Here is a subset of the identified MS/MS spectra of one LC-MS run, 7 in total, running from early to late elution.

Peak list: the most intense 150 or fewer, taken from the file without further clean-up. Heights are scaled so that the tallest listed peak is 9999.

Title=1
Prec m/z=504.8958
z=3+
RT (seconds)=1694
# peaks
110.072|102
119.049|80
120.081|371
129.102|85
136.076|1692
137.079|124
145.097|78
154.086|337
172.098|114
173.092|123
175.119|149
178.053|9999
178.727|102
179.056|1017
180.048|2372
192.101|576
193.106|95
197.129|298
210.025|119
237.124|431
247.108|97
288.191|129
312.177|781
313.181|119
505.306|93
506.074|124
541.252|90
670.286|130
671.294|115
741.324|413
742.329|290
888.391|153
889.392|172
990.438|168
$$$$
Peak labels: {"110.072": "Imm-H", "120.081": "Imm-F", "136.076": "Imm-Y", "137.079": "Imm-Y isotope", "175.119": "y1+", "237.124": "a2+", "247.108": "b2-H2O+", "312.177": "y2+", "313.181": "y2+ isotope", "541.252": "y4+", "670.286": "y5+", "671.294": "y5+ isotope", "741.324": "y6+", "742.329": "y6+ isotope", "888.391": "y7+", "889.392": "y7+ isotope"}
Putative IDs: {"YTASTTFAENDHR": "strong"}
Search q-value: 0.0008; Protein's organism: Amycolatopsis mediterranei; Residues whose order the peaks leave open: Y1-T6, N10-D11

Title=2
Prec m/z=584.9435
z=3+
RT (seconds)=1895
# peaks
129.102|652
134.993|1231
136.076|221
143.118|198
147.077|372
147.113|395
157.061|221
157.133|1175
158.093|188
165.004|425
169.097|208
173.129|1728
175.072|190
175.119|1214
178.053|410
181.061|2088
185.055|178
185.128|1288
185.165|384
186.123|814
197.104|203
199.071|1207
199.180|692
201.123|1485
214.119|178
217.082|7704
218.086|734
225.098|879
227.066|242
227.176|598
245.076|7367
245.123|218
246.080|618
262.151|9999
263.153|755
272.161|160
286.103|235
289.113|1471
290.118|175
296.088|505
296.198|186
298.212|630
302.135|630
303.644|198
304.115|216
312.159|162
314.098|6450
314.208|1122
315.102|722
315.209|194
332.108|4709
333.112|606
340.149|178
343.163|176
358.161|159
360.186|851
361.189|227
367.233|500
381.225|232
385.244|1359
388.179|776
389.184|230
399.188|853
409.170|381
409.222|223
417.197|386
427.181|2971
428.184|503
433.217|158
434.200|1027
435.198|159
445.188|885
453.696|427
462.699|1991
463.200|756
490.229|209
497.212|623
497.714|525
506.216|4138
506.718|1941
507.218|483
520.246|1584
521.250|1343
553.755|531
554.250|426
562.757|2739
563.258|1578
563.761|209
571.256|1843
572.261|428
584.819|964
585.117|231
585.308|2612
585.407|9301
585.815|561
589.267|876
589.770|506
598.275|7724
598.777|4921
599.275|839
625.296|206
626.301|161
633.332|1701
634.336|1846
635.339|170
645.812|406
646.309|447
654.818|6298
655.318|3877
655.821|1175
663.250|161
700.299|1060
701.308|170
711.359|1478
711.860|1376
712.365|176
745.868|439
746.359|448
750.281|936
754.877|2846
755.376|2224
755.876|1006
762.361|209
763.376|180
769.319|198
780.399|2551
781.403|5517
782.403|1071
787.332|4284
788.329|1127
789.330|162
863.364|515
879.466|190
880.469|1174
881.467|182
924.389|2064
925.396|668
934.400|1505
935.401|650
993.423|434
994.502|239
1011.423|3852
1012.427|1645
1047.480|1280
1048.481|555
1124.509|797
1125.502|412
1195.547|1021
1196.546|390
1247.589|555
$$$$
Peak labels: {"157.133": "IA-CO internal", "158.093": "y1-NH3+", "173.129": "SL-CO internal", "175.119": "y1+", "185.128": "IA internal", "197.104": "SH-CO internal", "199.180": "LI-CO internal", "201.123": "SL internal", "217.082": "a2+", "218.086": "a2+ isotope", "225.098": "SH internal", "227.066": "b2-H2O+", "227.176": "LI internal", "245.076": "b2+", "245.123": "y2-NH3+", "246.080": "b2+ isotope", "262.151": "y2+", "263.153": "y2+ isotope", "272.161": "AIS internal", "296.198": "SLI-H2O internal", "298.212": "LIA internal", "304.115": "a3+", "314.098": "b3-H2O+", "314.208": "SLI internal", "315.102": "b3-H2O+ isotope", "315.209": "SLI internal isotope", "332.108": "b3+", "333.112": "b3+ isotope", "385.244": "SLIA internal", "409.222": "AISH internal", "417.197": "a4+", "427.181": "b4-H2O+", "428.184": "b4-H2O+ isotope", "434.200": "y4+", "445.188": "b4+", "453.696": "y8-H2O++", "462.699": "y8++", "463.200": "y8++ isotope", "497.212": "y9-H2O++", "497.714": "y9-H2O++ isotope", "506.216": "y9++", "506.718": "y9++ isotope", "507.218": "y9++ 2nd isotope", "553.755": "y10-H2O++", "562.757": "y10++", "563.258": "y10++ isotope", "563.761": "y10++ 2nd isotope", "571.256": "y5+", "572.261": "y5+ isotope", "589.267": "y11-H2O++", "589.770": "y11-H2O++ isotope", "598.275": "y11++", "598.777": "y11++ isotope", "599.275": "y11++ 2nd isotope", "645.812": "y12-H2O++", "646.309": "y12-NH3++", "654.818": "y12++", "655.318": "y12++ isotope", "655.821": "y12++ 2nd isotope", "700.299": "y6+", "701.308": "y6+ isotope", "711.359": "y13++", "711.860": "y13++ isotope", "712.365": "y13++ 2nd isotope", "745.868": "y14-H2O++", "746.359": "y14-NH3++", "754.877": "y14++", "755.376": "y14++ isotope", "755.876": "y14++ 2nd isotope", "769.319": "y7-H2O+", "787.332": "y7+", "788.329": "y7+ isotope", "789.330": "y7+ 2nd isotope", "924.389": "y8+", "925.396": "y8+ isotope", "1011.423": "y9+", "1012.427": "y9+ isotope", "1124.509": "y10+", "1125.502": "y10+ isotope", "1195.547": "y11+", "1196.546": "y11+ isotope"}
Putative IDs: {"DESLIAISHSEHGDSR": "very strong"}
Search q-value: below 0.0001; Protein's organism: Amycolatopsis mediterranei; Residues whose order the peaks leave open: D1-E2, G13-D14
Probable co-eluting peptide: SSNVFLSNGSR, charge 2, m/z 584.29; its peaks: b2+ 175.072, b3+ 289.113, b4+ 388.179, y4+ 433.217, y5+ 520.246, y6+ 633.332, y7+ 780.399, y8+ 879.466

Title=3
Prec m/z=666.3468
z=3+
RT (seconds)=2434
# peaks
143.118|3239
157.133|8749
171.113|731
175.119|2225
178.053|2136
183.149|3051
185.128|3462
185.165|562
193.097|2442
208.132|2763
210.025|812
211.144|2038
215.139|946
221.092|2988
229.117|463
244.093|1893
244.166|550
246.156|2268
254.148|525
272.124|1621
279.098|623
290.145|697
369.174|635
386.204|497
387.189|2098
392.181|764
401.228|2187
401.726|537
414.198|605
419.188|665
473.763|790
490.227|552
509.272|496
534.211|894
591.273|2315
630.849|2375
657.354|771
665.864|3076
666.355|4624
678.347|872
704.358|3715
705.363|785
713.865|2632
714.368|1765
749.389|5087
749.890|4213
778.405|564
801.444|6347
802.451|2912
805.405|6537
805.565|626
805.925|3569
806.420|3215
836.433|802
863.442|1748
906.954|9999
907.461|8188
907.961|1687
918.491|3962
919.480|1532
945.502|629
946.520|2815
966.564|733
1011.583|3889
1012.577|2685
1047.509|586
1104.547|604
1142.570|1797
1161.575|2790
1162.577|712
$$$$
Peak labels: {"157.133": "a2+", "175.119": "y1+", "185.128": "b2+", "244.166": "a3+", "254.148": "b3-H2O+", "290.145": "y2+", "369.174": "b4-H2O+", "387.189": "b4+", "419.188": "y3+", "534.211": "y4+", "678.347": "y12++", "713.865": "y13++", "714.368": "y13++ isotope", "749.389": "y14++", "749.890": "y14++ isotope", "805.925": "y15++", "806.420": "y15++ isotope", "863.442": "y16++", "906.954": "y17++", "907.461": "y17++ isotope", "907.961": "y17++ 2nd isotope", "1142.570": "y10+"}
Putative IDs: {"AISDIAAGRPVVVVDDEDR": "very strong"}
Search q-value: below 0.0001; Protein's organism: Amycolatopsis mediterranei; Residues whose order the peaks leave open: A1-I2, G8-R9, P10-D15

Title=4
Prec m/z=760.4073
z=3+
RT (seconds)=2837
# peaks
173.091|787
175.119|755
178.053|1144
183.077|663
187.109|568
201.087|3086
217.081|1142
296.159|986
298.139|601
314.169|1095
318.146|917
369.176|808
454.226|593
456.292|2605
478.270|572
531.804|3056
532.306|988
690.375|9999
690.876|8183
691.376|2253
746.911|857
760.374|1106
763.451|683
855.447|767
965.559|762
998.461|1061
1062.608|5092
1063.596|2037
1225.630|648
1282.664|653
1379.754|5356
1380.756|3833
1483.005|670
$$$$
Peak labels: {"173.091": "a2+", "175.119": "y1+", "183.077": "b2-H2O+", "187.109": "SV internal", "201.087": "b2+", "217.081": "SE internal", "296.159": "b3-H2O+", "314.169": "b3+", "318.146": "PGY internal", "454.226": "b5-H2O+", "456.292": "y4+", "531.804": "y10++", "532.306": "y10++ isotope", "690.375": "y13++", "690.876": "y13++ isotope", "691.376": "y13++ 2nd isotope", "746.911": "y14++", "763.451": "y7+", "965.559": "y9+", "1062.608": "y10+", "1379.754": "y13+", "1380.756": "y13+ isotope"}
Putative IDs: {"EALASVSEIPGYPTTHGIPALR": "strong"}
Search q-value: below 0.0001; Protein's organism: Amycolatopsis mediterranei; Residues whose order the peaks leave open: E1-A2, A4-E8, P10-Y12, H16-I18, P19-L21

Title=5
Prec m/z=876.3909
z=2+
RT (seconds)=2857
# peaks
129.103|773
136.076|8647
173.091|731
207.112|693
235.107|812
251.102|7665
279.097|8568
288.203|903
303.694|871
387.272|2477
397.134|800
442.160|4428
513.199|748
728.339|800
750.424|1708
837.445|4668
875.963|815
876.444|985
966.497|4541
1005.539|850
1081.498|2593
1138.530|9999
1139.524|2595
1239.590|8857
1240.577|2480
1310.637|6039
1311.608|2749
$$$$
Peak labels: {"136.076": "Imm-Y", "173.091": "AT internal", "207.112": "YA-CO internal", "235.107": "YA internal", "251.102": "a2+", "279.097": "b2+", "288.203": "y2+", "387.272": "y3+", "442.160": "b3+", "513.199": "b4+", "728.339": "y13-H2O++", "750.424": "y6+", "837.445": "y7+", "966.497": "y8+", "1138.530": "y10+", "1139.524": "y10+ isotope", "1239.590": "y11+", "1310.637": "y12+"}
Putative IDs: {"DYYATGDESTFDVLR": "very strong"}
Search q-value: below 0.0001; Protein's organism: Amycolatopsis mediterranei; Residues whose order the peaks leave open: D1-Y2, G6-D7, T10-D12, L14-R15

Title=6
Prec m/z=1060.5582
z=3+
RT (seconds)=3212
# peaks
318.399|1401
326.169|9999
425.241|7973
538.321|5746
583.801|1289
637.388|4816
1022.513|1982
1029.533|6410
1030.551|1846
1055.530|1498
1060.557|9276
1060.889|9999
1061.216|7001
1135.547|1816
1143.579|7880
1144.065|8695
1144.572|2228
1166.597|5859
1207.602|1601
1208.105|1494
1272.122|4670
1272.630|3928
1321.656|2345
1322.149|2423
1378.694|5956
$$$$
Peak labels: {"326.169": "b3+", "425.241": "b4+", "538.321": "b5+", "583.801": "y13++", "637.388": "b6+", "1029.533": "y12+", "1143.579": "y23++", "1166.597": "y13+", "1207.602": "y24++", "1208.105": "y24++ isotope", "1272.122": "y25++", "1272.630": "y25++ isotope", "1321.656": "y26++", "1322.149": "y26++ isotope"}
Putative IDs: {"DPLVLVEKPDSFDIFANLHGGGVSGQAGALR": "strong"}
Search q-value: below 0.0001; Protein's organism: Amycolatopsis mediterranei; Residues whose order the peaks leave open: D1-L3, P9-L18, G20-R31

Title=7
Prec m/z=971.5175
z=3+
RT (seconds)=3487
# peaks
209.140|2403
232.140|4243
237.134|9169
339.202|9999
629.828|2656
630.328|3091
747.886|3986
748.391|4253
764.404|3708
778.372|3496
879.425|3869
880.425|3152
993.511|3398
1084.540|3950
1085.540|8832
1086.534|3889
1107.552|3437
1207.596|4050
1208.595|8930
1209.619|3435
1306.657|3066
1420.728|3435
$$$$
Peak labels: {"209.140": "a2+", "232.140": "y2+", "237.134": "b2+", "339.202": "PLQ internal", "764.404": "y7+", "879.425": "y8+", "880.425": "y8+ isotope", "1084.540": "b11+", "1207.596": "y11+"}
Putative IDs: {"HVPPPAADLDAPLQALVTNLDASNFLGR": "strong"}
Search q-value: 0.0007; Protein's organism: Amycolatopsis mediterranei; Residues whose order the peaks leave open: H1-V2, P3-A11, P12-V17, T18-L20, A22-L26, G27-R28

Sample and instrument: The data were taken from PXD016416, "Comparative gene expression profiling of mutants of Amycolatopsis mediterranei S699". Sampled organism(s): Amycolatopsis mediterranei S699. The sample: material: cells. The protease used was trypsin. The instrument used was Q Exactive.